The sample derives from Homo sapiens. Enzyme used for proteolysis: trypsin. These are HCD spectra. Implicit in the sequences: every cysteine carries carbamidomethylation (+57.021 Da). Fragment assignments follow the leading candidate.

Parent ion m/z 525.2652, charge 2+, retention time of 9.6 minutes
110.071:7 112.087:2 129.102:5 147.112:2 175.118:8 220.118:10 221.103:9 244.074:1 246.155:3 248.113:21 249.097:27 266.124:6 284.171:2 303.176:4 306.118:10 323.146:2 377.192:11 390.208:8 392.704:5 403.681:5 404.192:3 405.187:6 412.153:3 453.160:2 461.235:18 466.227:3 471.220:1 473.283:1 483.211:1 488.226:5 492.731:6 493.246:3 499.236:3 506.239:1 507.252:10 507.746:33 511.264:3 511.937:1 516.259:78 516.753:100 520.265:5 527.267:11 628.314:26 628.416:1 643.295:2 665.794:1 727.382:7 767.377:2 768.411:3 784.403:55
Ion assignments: 175.118 -> y1 +R | 246.155 -> y2 +A | 303.176 -> y3 +G | 390.208 -> y4 +S | 527.267 -> y5 +H | 628.314 -> y6 +T | 727.382 -> y7 +V | 784.403 -> y8 +G | 392.704 -> y8^2 | 461.235 -> y9^2 +H | 266.124 -> b2 +QH | 323.146 -> b3 +G | 767.377 -> y8-NH3 | 248.113 -> b2-H2O | 249.097 -> b2-NH3 | 306.118 -> b3-NH3 | 405.187 -> b4-NH3 | 506.239 -> b5-NH3 | 643.295 -> b6-NH3 | 516.259 -> prec-H2O^2 | 516.753 -> prec-NH3^2 | 110.071 -> H immonium | 112.087 -> R-NH3 immonium
Possible sequences: {"QHGVTHSGAR": 0.99}
Elemental formula: C42H68N18O14 | Calculated monoisotopic mass: 1048.5162 Da | Intensity explained: 75% | Bond coverage: 9 of 9 | Protein match: Zinc finger protein 579 (ZNF579, Q8NAF0) | Position in protein: 401-410 | Organism: Homo sapiens | Neutral mass: 1048.516 Da